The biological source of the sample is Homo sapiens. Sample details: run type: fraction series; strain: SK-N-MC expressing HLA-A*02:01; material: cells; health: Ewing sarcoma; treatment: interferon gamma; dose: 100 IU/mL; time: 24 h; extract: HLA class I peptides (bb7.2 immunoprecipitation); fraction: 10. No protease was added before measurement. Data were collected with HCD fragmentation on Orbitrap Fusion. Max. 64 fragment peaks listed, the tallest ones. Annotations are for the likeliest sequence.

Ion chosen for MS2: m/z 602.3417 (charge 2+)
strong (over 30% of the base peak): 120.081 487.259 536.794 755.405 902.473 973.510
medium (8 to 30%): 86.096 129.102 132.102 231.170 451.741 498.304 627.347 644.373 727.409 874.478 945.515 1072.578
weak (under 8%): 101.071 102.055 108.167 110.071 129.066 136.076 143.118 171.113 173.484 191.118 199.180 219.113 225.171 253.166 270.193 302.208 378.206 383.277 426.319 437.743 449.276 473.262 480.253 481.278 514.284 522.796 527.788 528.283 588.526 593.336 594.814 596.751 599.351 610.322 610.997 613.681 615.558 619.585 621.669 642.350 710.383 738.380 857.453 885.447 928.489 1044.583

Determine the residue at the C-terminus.
L/I = leucine or isoleucine.

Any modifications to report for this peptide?
No modification to report.

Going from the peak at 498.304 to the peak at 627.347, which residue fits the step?
The peaks are 129.043 apart, matching glutamate (E) with residue mass 129.043.

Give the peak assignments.
132.102 [y_1], 231.170 [y_2], 302.208 [y_3], 449.276 [y_4], 270.193 [b_2], 383.277 [b_3], 498.304 [b_4], 627.347 [b_5], 755.405 [b_6], 378.206 [b_6^2], 902.473 [b_7], 451.741 [b_7^2], 973.510 [b_8], 487.259 [b_8^2], 1072.578 [b_9], 536.794 [b_9^2], 253.166 [b_2-NH3], 481.278 [b_4-NH3], 610.322 [b_5-NH3], 738.380 [b_6-NH3], 885.447 [b_7-NH3], 527.788 [b_9-H2O^2], 528.283 [b_9-NH3^2], 599.351 [a_5], 727.409 [a_6], 874.478 [a_7], 945.515 [a_8], 1044.583 [a_9], 593.336 [precursor-H2O^2], 143.118 [int(AV-CO)], 171.113 [int(AV)], 191.118 [int(FA-CO)], 219.113 [int(FA)], 86.096 [immonium L/I], 101.071 [immonium Q], 102.055 [immonium E], 120.081 [immonium F]

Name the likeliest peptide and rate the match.
RLLDEQFAVL (confidence 99%)

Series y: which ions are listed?
y1, y2, y3 and y4.

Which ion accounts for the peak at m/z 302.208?
The signal at m/z 302.208 is annotated y_3: the last 3 residues (AVL), charge 1+.